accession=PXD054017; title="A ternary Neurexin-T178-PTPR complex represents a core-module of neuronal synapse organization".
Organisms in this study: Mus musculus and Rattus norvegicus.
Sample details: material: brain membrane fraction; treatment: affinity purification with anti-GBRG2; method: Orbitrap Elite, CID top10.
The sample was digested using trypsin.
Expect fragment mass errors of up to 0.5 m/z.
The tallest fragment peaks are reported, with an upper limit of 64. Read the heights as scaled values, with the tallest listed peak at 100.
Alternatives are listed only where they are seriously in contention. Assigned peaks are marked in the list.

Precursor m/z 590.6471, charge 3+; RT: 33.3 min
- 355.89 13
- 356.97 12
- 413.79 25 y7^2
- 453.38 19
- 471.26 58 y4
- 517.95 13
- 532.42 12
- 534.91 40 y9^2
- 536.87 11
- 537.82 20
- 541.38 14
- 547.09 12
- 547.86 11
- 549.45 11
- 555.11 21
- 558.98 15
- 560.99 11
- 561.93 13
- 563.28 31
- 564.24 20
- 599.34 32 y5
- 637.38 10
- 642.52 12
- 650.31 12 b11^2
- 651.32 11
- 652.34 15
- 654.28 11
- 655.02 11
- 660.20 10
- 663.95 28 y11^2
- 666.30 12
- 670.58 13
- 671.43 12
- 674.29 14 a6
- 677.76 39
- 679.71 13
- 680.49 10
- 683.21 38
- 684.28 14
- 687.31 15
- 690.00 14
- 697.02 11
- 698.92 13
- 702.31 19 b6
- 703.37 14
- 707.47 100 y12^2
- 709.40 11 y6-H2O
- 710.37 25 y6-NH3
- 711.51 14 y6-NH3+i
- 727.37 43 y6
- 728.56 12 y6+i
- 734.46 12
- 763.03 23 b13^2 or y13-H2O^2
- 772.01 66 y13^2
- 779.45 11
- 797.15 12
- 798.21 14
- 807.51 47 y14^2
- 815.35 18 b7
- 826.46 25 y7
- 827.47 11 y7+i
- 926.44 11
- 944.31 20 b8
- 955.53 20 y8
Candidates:
1. (+27.99)-KAESEELEVQKPQVK (prob. 70%)
2. K(+27.99)AESEELEVQKPQVK (prob. 15%)
Source protein: SRC kinase signaling inhibitor 1 (Srcin1, Q9QWI6) | Residues: 1107-1121 | Protein's organism: Mus musculus | Observed mass: 1768.919 Da